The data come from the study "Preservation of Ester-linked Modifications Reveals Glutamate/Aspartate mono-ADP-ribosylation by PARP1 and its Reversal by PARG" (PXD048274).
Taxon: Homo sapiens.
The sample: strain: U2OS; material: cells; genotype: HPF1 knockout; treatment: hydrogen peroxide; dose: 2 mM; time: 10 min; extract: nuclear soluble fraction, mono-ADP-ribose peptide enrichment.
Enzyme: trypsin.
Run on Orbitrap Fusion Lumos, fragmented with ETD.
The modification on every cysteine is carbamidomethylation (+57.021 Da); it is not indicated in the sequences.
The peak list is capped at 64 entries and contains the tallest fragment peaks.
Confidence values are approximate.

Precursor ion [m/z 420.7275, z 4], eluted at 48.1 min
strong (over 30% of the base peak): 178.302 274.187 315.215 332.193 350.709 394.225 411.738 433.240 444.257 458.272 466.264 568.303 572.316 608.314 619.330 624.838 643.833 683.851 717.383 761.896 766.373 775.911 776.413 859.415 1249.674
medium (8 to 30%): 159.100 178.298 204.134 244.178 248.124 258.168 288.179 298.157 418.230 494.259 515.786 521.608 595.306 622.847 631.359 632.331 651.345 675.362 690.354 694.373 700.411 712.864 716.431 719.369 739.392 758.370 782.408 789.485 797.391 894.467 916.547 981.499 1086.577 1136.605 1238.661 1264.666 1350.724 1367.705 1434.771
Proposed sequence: SVQTFADKSKQEALK
How sure: near certain
Modifications: none | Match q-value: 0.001 | Protein: F-actin-capping protein subunit beta (CAPZB, P47756) | Measured neutral mass: 1678.881 Da | Order not shown by the fragments: S1-V2, F5-A6
What each peak is: c(2) (204.13), z(2) (244.18), z(3) (315.22), c(3) (332.19), z(6)²⁺ (350.71), z(7)²⁺ (394.23), c(4) (433.24), z(4) (444.26), z(8)²⁺ (458.27), z(9)²⁺ (515.79), z(5) (572.32), c(11)²⁺ (619.33), z(11)²⁺ (624.84), c(6) (651.35), z(12)²⁺ (675.36), c(12)²⁺ (683.85), z(6) (700.41), y(6) (716.43), c(13)²⁺ (719.37), z(13)²⁺ (739.39), c(7) (766.37), c(14)²⁺ (775.91), c(14)²⁺+i (776.41), c(8) (894.47), z(8)+H (916.55), c(9) (981.50), z(11)+H (1249.67), z(12)+H (1350.72)